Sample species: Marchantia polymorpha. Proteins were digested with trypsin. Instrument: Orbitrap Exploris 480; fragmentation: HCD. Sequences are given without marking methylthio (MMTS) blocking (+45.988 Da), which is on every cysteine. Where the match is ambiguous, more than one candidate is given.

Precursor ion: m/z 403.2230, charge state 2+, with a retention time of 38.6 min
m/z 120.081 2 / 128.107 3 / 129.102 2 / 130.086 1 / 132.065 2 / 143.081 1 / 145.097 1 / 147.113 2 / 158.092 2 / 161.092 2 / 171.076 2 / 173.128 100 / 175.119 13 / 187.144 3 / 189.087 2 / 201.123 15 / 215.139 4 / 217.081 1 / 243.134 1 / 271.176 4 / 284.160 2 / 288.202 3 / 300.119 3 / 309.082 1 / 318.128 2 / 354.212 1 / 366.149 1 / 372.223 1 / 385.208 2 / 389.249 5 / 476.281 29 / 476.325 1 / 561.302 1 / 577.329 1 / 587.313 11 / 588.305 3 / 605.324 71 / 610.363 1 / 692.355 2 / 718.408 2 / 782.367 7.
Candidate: SLESTIR - 95%
Calculated monoisotopic mass: 804.4341 Da | Precursor mass error: -3.3 ppm | Share of listed intensity explained: 88% | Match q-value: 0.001 | Precursor neutral mass: 804.431 Da | Stretches of unproven order: none
Fragment assignments: y1-NH3 at 158.092; internal ST-CO at 161.092; internal ST-H2O at 171.076; a2 at 173.128; y1 at 175.119; internal TI-CO at 187.144; internal ST at 189.087; b2 at 201.123; internal TI at 215.139; internal ES at 217.081; internal LE at 243.134; y2-NH3 at 271.176; y2 at 288.202; internal EST-H2O at 300.119; internal EST at 318.128; y3-NH3 at 372.223; y3 at 389.249; y4 at 476.281; y5-H2O at 587.313; y5 at 605.324; y6 at 718.408